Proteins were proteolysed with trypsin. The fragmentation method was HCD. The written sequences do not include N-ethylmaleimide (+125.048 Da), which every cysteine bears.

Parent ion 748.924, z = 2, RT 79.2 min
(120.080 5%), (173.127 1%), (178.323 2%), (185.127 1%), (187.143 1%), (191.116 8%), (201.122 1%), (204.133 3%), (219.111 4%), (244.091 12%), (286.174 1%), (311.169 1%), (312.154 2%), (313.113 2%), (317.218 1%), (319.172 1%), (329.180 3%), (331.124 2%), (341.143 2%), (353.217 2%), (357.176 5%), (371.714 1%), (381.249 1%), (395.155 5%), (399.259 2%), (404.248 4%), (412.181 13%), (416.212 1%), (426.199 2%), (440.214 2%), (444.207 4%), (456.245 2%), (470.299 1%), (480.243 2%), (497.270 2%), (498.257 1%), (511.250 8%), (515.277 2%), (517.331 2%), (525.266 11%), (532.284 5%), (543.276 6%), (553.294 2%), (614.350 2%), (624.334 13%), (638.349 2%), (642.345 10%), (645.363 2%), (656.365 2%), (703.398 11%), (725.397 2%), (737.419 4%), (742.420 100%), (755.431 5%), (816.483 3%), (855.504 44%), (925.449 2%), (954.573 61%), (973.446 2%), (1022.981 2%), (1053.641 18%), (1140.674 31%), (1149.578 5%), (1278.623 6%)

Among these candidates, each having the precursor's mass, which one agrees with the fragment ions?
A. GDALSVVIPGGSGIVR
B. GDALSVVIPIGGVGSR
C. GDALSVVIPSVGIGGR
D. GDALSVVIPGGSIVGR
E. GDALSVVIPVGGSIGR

Answer: B

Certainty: 99%
Ion assignments: y8 742.42, y10 954.57, y9 855.50, y12 1140.67, y11 1053.64, b7-18 624.33, b3 244.09, b6-18 525.27, b7 642.35, b6 543.28, y6 532.28, b4 357.18, b8 755.43, b8-18 737.42, b5 444.21, a4 329.18, b5-18 426.20, y8-17 725.40, internal LSVV 399.26, y7 645.36, a7 614.35, internal LS 201.12, internal IPIG 381.25, y8^2 371.71, a5 416.21, internal SVV 286.17, y3 319.17, internal AL 185.13, internal LS-28 173.13